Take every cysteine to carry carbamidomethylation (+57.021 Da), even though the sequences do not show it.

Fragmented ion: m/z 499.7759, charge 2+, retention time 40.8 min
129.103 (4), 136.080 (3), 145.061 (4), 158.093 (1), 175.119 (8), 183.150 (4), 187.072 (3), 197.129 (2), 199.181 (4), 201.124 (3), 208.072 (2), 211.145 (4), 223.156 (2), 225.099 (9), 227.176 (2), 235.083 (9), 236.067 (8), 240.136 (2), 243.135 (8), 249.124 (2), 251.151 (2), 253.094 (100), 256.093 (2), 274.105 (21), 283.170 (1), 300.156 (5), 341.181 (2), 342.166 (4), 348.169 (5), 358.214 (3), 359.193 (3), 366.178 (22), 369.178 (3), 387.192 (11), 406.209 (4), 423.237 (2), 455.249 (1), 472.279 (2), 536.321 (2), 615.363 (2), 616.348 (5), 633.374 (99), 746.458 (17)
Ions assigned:
175.119: y1
423.237: y3
536.321: y4
633.374: y5
746.458: y6
253.094: b2
366.178: b3
158.093: y1-NH3
406.209: y3-NH3
615.363: y5-H2O
616.348: y5-NH3
235.083: b2-H2O
348.169: b3-H2O
225.099: a2
183.150: internal IP-CO
211.145: internal IP
223.156: internal HI-CO
249.124: internal FT
251.151: internal HI
358.214: internal PIF
Putative peptide: DHIPIFTR
Confidence: 0.99
Monoisotopic mass: 997.5345 Da
Precursor mass error: +2.7 ppm
Matched intensity: 75%
Cleavages seen: 5 of 7
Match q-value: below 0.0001
Source protein: Ribonuclease E (rne, Q57DJ7)
Protein positions: 389-396
Species: Brucella abortus
Neutral mass: 997.537 Da
Residues whose order the peaks leave open: D1-H2, F6-T7

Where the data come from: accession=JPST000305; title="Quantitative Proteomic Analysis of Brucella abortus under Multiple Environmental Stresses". Taxonomy: Brucella abortus. Cells were washed, sonicated in lysis buffer, then proteins were reduced, alkylated and trypsin-digested in solution. Nano-LC C18, 195 min gradient, Q Exactive HF, data-dependent top-15 HCD, label-free quantification with Proteome Discoverer/SEQUEST. The sample: strain: 104-M; material: cells. Digestion enzyme: trypsin.